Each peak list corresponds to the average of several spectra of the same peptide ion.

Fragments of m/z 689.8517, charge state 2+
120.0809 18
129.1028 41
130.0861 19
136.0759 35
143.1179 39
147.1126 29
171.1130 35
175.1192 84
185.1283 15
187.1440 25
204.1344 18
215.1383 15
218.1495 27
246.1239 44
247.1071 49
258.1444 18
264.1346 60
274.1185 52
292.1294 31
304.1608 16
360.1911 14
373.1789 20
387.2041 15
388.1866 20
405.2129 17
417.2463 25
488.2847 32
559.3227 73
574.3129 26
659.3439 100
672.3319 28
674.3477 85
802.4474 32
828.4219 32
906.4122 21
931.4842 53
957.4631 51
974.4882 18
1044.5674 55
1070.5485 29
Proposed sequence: QY(carb)IEKDAALER
Match probability: 99%
Mods: carbamylation on Y2 | Formula: C59H95N17O21 | Monoisotopic mass: 1377.6888 Da | Matched intensity: 35% | Organism: Escherichia coli | Order not fixed by the main ion series: Q1-Y2
Fragment ions:
immonium Y	136.0759
y1	175.1192
y2	304.1608
y3	417.2463
y4	488.2847
y5	559.3227
y6	674.3477
y7	802.4474
y8	931.4842
y9	1044.5674

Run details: The biological material was derived from Escherichia coli. The method of fragmentation was HCD.